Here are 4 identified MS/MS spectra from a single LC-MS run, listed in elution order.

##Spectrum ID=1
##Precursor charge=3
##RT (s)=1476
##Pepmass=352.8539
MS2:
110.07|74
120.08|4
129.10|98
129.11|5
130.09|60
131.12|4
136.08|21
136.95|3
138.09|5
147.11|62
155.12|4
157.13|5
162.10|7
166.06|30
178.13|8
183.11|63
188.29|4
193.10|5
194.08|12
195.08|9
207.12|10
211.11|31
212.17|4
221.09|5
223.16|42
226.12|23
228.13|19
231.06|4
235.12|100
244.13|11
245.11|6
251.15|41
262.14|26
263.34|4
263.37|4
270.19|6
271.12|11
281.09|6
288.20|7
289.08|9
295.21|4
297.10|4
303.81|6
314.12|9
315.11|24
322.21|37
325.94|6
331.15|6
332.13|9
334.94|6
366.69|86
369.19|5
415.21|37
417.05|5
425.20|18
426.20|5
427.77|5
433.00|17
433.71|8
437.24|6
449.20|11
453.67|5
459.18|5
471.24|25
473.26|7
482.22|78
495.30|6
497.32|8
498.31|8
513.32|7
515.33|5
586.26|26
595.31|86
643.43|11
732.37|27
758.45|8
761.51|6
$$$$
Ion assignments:
147.11 y1 +K
262.14 y2 +D
425.20 y3 +Y
482.22 y4 +G
595.31 y5 +I
732.37 y6 +H
366.69 y6^2
415.21 y7^2 +P
228.13 b2 +LN
129.10 y1-18
130.09 y1-17
244.13 y2-18
245.11 y2-17
211.11 b2-17
193.10 internal-GY-28
207.12 internal-PH-28
221.09 internal-GY
223.16 internal-HI-28
235.12 internal-PH
251.15 internal-HI
449.20 internal-IGYD
110.07 immonium H
136.08 immonium Y
Best candidate: LNPHIGYDK [0.99]
Modified residues: none | Precursor mass error: -0.1 ppm | Protein: Fumarate hydratase, mitochondrial (FH, P07954) | Protein's organism: Homo sapiens | Precursor neutral mass: 1055.540 Da

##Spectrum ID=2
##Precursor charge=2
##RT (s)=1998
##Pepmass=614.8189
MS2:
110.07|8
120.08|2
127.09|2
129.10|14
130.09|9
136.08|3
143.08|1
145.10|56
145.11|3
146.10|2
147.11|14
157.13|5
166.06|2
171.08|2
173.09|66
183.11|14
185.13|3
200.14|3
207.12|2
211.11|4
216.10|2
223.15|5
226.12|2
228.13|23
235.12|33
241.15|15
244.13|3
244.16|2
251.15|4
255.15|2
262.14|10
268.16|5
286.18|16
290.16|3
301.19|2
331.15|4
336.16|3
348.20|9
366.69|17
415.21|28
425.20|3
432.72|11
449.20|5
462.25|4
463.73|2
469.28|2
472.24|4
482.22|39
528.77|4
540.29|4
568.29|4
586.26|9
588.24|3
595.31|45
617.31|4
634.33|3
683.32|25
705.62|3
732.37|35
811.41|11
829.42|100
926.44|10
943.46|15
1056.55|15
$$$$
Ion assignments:
147.11 y1 +K
262.14 y2 +D
425.20 y3 +Y
482.22 y4 +G
595.31 y5 +I
732.37 y6 +H
366.69 y6^2
829.42 y7 +P
415.21 y7^2
943.46 y8 +N
472.24 y8^2
1056.55 y9 +L
528.77 y9^2
173.09 b2 +TA
286.18 b3 +L
634.33 b6 +NPH
129.10 y1-18
130.09 y1-17
244.13 y2-18
811.41 y7-18
268.16 b3-18
617.31 b6-17
145.10 a2
157.13 internal-AL-28
185.13 internal-AL
200.14 internal-LN-28
207.12 internal-PH-28
223.15 internal-HI-28
228.13 internal-LN
235.12 internal-PH
251.15 internal-HI
348.20 internal-PHI
449.20 internal-IGYD
462.25 internal-LNPH
683.32 internal-PHIGYD
110.07 immonium H
136.08 immonium Y
146.10 a2 isotope
Best candidate: TALNPHIGYDK [0.99]
Modified residues: none | Precursor mass error: -1.3 ppm | Protein: Fumarate hydratase, mitochondrial (FH, P07954) | Protein's organism: Homo sapiens | Precursor neutral mass: 1227.623 Da

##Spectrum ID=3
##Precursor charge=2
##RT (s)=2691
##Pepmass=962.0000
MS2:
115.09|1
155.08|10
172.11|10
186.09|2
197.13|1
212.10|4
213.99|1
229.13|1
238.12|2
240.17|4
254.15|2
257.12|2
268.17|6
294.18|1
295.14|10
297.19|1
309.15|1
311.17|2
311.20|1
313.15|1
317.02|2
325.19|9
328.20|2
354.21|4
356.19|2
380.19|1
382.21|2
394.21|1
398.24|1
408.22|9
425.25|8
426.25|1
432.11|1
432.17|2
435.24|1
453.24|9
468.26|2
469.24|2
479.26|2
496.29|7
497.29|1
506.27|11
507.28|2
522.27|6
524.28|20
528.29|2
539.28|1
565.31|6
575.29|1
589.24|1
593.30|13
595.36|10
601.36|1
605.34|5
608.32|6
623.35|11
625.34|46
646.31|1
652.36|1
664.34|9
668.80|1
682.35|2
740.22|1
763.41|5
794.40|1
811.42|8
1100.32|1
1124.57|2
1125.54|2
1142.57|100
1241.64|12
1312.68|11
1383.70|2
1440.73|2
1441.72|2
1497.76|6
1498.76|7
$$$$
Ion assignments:
528.29 y5
625.34 y6 +P
811.42 y7 +W
1142.57 y10 +PSF
1241.64 y11 +V
1312.68 y12 +A
1383.70 y13 +A
1440.73 y14 +G
1497.76 y15 +G
313.15 b4
682.35 b9
229.13 y2-17
608.32 y6-17
794.40 y7-17
1124.57 y10-18
1125.54 y10-17
238.12 b3-18
295.14 b4-18
408.22 b5-18
522.27 b7-18
593.30 b8-18
664.34 b9-18
763.41 b10-18
155.08 internal-PG
186.09 internal-NA
197.13 internal-VP
212.10 internal-PN
257.12 internal-NAA
268.17 internal-PGL
309.15 internal-PPN
325.19 internal-PGLG
380.19 internal-PPNA
382.21 internal-PGLGG
453.24 internal-PGLGGA
1498.76 y15 isotope
Best candidate: SAPGLGGAAVPSFWPPNAAR [0.99]
Modified residues: none | Precursor mass error: +2.9 ppm | Protein: Fumarate hydratase, mitochondrial (FH, P07954) | Protein's organism: Homo sapiens | Precursor neutral mass: 1921.985 Da

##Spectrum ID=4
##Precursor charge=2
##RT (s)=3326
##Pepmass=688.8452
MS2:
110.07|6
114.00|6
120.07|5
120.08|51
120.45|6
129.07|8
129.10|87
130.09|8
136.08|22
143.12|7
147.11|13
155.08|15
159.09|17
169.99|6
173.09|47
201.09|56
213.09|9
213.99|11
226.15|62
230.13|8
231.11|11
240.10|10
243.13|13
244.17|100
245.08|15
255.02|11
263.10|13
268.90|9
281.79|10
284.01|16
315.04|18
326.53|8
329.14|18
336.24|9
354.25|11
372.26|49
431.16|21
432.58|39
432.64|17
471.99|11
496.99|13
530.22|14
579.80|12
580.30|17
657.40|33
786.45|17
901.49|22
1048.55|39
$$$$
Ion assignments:
147.11 y1 +K
244.17 y2 +P
372.26 y3 +K
657.40 y5 +WV
786.45 y6 +E
901.49 y7 +D
1048.55 y8 +F
201.09 b2 +AE
329.14 b3 +Q
129.10 y1-18
130.09 y1-17
226.15 y2-18
354.25 y3-18
579.80 y9-18^2
580.30 y9-17^2
173.09 a2
245.08 internal-DE
263.10 internal-FD
431.16 internal-DEW
530.22 internal-DEWV
120.08 immonium F
159.09 immonium W
Best candidate: AEQFDEWVKPK [0.99]
Modified residues: none | Precursor mass error: -1.0 ppm | Protein: Fumarate hydratase, mitochondrial (FH, P07954) | Protein's organism: Homo sapiens | Precursor neutral mass: 1375.676 Da

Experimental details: The sample derives from Homo sapiens. Acquired with HCD fragmentation.